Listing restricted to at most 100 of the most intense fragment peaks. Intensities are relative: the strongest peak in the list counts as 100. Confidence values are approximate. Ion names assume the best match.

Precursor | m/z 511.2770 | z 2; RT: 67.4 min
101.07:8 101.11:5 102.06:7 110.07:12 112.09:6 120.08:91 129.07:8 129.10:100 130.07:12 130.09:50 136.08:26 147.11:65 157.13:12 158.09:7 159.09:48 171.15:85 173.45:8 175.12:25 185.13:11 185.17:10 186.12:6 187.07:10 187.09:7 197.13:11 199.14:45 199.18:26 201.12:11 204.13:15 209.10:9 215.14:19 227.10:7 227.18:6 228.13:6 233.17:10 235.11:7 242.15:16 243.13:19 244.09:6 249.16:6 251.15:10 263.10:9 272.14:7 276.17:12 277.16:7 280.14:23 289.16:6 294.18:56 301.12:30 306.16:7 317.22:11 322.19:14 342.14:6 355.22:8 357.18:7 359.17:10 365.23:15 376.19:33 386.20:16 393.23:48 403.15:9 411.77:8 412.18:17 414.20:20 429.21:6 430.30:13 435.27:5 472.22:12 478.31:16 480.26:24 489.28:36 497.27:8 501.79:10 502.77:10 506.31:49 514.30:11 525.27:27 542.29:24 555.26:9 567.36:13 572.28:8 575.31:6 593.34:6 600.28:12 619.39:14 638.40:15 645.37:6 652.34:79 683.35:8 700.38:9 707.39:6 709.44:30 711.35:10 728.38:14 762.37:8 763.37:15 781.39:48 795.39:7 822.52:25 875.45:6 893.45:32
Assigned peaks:
147.11 → y1
294.18 → y2
480.26 → y3
593.34 → y4
707.39 → y5
893.45 → y7
186.12 → b2
429.21 → b4
542.29 → b5
728.38 → b6
875.45 → b7
129.10 → y1-H2O
130.09 → y1-NH3
276.17 → y2-H2O
277.16 → y2-NH3
412.18 → b4-NH3
525.27 → b5-NH3
711.35 → b6-NH3
101.11 → a1
514.30 → a5
700.38 → a6
502.77 → p-NH3 2+
301.12 → internal GEN
357.18 → internal ENL
414.20 → internal GENL
102.06 → imm. E
120.08 → imm. F
159.09 → imm. W
Assignment: KGENLWFK (confidence 99%)
Mods: none
Error: +0.2 ppm
Intensity explained: 38%
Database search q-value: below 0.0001
Protein match: DNA-binding helix-turn-helix protein (HMPREF0397_0580, D5RBJ5)
Location: 178-185
Species: Fusobacterium nucleatum
Measured neutral mass: 1020.539 Da

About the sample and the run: The sample is from Fusobacterium nucleatum subsp. nucleatum ATCC 23726. Conditions of this sample: strain: ATCC 23726; material: cells; genome: NZ_CP028109.1. Protease for the digest: trypsin. Fragmentation: HCD; instrument: Orbitrap Fusion.